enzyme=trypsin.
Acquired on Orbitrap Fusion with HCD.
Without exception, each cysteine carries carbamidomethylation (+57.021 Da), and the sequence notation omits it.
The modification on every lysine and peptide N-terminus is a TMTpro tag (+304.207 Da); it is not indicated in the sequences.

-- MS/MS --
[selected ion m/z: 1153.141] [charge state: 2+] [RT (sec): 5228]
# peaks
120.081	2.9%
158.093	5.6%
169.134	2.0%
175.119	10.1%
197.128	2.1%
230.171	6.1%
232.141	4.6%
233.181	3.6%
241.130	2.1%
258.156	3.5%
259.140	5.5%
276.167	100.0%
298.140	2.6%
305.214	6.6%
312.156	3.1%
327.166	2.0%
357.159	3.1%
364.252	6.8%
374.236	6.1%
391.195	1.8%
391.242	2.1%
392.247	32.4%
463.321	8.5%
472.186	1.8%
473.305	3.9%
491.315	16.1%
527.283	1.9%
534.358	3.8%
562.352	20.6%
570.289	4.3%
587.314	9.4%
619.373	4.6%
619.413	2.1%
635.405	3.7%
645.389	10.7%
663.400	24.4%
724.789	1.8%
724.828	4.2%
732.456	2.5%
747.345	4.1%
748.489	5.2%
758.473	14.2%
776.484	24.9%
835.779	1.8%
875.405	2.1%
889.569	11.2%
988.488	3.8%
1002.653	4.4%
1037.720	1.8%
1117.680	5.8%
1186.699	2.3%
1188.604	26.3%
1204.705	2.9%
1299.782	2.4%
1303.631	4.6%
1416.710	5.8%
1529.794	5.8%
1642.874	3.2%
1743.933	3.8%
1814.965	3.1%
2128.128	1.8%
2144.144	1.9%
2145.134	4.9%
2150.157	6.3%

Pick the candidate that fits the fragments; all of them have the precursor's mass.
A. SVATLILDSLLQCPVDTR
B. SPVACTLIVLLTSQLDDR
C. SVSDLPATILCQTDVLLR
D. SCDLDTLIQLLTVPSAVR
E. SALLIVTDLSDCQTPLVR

A; SVATLILDSLLQCPVDTR. Matched ions (b and y): 23 for A, 2 for B, 4 for C, 2 for D and 7 for E.

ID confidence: confident, 99%
Fragment annotation:
276.167  y2
392.247  b1
1188.604  y10
776.484  b5
663.400  b4
562.352  b3
491.315  b2
758.473  b5-H2O
889.569  b6
645.389  b4-H2O
175.119  y1
587.314  y5
463.321  a2
364.252  a1
305.214  whole tag
1416.710  y12
1117.680  b8
1529.794  y13
158.093  y1-NH3
259.140  y2-NH3
748.489  a5
1303.631  y11
1002.653  b7
570.289  y5-NH3
747.345  y6
473.305  b2-H2O
988.488  y8
534.358  a3
1743.933  y15
635.405  a4
258.156  y2-H2O
1642.874  y14
1814.965  y16
357.159  internal CPV
312.156  internal PVD
1204.705  b9
1299.782  b10-H2O
1186.699  b9-H2O
197.128  internal PV
875.405  y7
169.134  internal PV-CO
391.195  y3
472.186  internal CPVD